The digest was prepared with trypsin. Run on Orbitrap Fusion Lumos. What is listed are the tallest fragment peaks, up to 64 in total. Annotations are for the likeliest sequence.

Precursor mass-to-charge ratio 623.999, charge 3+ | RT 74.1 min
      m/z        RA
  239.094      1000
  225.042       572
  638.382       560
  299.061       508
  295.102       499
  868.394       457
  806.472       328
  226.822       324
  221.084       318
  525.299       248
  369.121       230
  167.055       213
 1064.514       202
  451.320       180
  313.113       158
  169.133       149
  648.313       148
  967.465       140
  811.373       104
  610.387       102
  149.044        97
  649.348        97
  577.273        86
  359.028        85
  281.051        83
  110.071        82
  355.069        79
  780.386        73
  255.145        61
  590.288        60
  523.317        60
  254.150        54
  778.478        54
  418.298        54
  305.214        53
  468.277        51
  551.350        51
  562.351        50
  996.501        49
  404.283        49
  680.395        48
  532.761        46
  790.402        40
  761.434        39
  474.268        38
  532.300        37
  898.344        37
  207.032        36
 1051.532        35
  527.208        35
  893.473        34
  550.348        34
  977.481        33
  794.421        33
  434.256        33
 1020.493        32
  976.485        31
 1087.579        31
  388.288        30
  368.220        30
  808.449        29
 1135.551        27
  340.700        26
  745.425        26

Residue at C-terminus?
R = arginine.

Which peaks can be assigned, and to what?
ion	m/z
y4	474.268
y5 +C	577.273
y6 +A	648.313
y7 +Y	811.373
y8 +G	868.394
y9 +V	967.465
y10 +P	1064.514
y10 2+	532.761
y11 +A	1135.551
b1 +(tmtpro)-Y	468.277
b2 +G	525.299
b3 +L	638.382
b5 +PA	806.472
y2-NH3	255.145
a3	610.387
a5	778.478
internal PVG	254.150
tag ion	305.214

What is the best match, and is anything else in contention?
(tmtpro)-YGLPAPVGYACTTPR (almost certain)

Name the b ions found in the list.
b1, b2, b3 and b5.

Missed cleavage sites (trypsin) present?
The peptide contains none.

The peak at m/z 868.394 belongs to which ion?
m/z: 868.394 | Ion: y8 | Description: the last 8 residues (GYACTTPR), charge 1+

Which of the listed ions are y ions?
y4, y5, y6, y7, y8, y9, y10 and y11.